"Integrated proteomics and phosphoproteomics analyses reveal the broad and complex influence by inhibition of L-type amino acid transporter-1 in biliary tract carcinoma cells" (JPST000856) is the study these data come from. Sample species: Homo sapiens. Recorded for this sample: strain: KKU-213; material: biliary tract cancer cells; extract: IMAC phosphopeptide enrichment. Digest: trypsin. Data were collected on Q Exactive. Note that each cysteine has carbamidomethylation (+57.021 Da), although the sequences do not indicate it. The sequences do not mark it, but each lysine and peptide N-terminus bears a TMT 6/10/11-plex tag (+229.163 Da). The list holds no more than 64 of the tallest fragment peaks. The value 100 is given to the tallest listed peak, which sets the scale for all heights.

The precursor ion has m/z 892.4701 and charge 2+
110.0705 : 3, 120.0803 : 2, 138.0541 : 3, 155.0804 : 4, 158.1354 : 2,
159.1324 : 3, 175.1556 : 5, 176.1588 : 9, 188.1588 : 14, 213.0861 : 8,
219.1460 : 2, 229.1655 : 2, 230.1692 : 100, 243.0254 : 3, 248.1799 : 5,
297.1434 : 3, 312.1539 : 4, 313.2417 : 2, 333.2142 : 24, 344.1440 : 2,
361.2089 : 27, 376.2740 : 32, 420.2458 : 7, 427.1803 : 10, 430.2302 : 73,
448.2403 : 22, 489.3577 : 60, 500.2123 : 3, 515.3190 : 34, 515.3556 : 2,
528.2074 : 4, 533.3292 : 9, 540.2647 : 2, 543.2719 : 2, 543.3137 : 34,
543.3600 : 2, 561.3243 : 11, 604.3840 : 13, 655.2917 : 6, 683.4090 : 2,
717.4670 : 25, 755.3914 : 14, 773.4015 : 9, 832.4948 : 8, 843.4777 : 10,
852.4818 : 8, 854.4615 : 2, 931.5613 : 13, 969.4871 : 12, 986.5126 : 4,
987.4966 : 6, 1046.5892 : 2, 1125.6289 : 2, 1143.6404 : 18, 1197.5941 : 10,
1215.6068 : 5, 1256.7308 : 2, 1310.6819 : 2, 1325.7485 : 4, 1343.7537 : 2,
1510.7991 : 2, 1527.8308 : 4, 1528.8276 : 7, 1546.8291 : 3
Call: MS[Phospho]LPDVDLDLK (confident)
Elemental formula: C70[13C]8H133N14[15N]2O26PS
Calculated mass: 1782.9244 Da
Mass error: +0.7 ppm
Protein match: Neuroblast differentiation-associated protein AHNAK (AHNAK, Q09666)
Residues: 1067-1077
Species: Homo sapiens
Precursor neutral mass: 1782.926 Da
Order not fixed by the main ion series: none
Peaks accounted for:
110.0705 : 3 = n/a, 120.0803 : 2 = n/a, 138.0541 : 3 = n/a, 155.0804 : 4 = n/a, 158.1354 : 2 = n/a,
159.1324 : 3 = n/a, 175.1556 : 5 = n/a, 176.1588 : 9 = n/a, 188.1588 : 14 = n/a, 213.0861 : 8 = int(PD),
219.1460 : 2 = n/a, 229.1655 : 2 = n/a, 230.1692 : 100 = tag ion, 243.0254 : 3 = n/a, 248.1799 : 5 = n/a,
297.1434 : 3 = n/a, 312.1539 : 4 = int(PDV), 313.2417 : 2 = n/a, 333.2142 : 24 = a(1), 344.1440 : 2 = int(DLD),
361.2089 : 27 = b(1), 376.2740 : 32 = y(1), 420.2458 : 7 = n/a, 427.1803 : 10 = int(PDVD), 430.2302 : 73 = b(2)-H3PO4,
448.2403 : 22 = n/a, 489.3577 : 60 = y(2), 500.2123 : 3 = a(2), 515.3190 : 34 = n/a, 515.3556 : 2 = n/a,
528.2074 : 4 = b(2), 533.3292 : 9 = n/a, 540.2647 : 2 = int(PDVDL), 543.2719 : 2 = n/a, 543.3137 : 34 = b(3)-H3PO4,
543.3600 : 2 = n/a, 561.3243 : 11 = n/a, 604.3840 : 13 = y(3), 655.2917 : 6 = int(PDVDLD), 683.4090 : 2 = n/a,
717.4670 : 25 = y(4), 755.3914 : 14 = b(5)-H3PO4, 773.4015 : 9 = n/a, 832.4948 : 8 = y(5), 843.4777 : 10 = precursor-H3PO4^2+,
852.4818 : 8 = n/a, 854.4615 : 2 = b(6)-H3PO4, 931.5613 : 13 = y(6), 969.4871 : 12 = b(7)-H3PO4, 986.5126 : 4 = n/a,
987.4966 : 6 = n/a, 1046.5892 : 2 = y(7), 1125.6289 : 2 = y(8)-H2O, 1143.6404 : 18 = y(8), 1197.5941 : 10 = b(9)-H3PO4,
1215.6068 : 5 = n/a, 1256.7308 : 2 = y(9), 1310.6819 : 2 = b(10)-H3PO4, 1325.7485 : 4 = y(10)-H3PO4, 1343.7537 : 2 = n/a,
1510.7991 : 2 = n/a, 1527.8308 : 4 = n/a, 1528.8276 : 7 = n/a, 1546.8291 : 3 = n/a